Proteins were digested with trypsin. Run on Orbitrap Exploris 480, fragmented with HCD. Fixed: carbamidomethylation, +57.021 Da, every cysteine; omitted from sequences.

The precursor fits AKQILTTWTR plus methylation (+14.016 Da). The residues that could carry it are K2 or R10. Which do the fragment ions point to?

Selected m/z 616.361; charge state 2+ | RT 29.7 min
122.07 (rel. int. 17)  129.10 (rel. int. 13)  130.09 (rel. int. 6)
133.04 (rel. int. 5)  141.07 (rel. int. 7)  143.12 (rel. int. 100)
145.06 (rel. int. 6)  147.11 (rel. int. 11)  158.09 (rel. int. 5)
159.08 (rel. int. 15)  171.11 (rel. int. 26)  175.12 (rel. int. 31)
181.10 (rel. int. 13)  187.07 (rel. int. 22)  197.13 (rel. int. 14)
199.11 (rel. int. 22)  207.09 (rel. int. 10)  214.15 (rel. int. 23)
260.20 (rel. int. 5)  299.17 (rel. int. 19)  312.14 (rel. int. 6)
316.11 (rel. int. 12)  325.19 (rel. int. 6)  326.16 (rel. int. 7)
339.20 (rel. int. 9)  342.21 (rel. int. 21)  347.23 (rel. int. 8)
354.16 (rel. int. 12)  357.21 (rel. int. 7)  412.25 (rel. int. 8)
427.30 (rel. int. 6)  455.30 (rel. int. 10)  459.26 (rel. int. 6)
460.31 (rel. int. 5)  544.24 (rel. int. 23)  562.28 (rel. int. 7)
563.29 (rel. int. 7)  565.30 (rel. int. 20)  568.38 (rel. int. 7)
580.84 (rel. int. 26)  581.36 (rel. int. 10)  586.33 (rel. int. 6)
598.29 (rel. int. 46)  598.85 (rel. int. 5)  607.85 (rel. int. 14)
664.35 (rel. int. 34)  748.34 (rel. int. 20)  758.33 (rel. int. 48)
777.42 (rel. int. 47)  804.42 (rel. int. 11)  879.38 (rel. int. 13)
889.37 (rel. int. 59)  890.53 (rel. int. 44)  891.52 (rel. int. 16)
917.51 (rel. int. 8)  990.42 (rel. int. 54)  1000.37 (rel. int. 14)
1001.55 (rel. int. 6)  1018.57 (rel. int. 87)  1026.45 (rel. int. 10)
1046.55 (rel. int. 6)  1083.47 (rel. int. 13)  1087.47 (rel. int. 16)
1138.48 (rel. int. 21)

Placement on K2 fits y5 at 664.35, y6 at 777.42 and y8 at 1018.57; placement on R10 does not. So it is K2: AK[+14.0157]QILTTWTR.

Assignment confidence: 90%
Fragment assignments: 175.12 y1, 563.29 y4, 664.35 y5, 777.42 y6, 1018.57 y8, 580.84 y9^2+, 214.15 b2, 342.21 b3, 455.30 b4, 568.38 b5, 158.09 y1-NH3, 1001.55 y8-NH3, 197.13 b2-NH3, 325.19 b3-NH3, 427.30 a4, 607.85 precursor-NH3^2+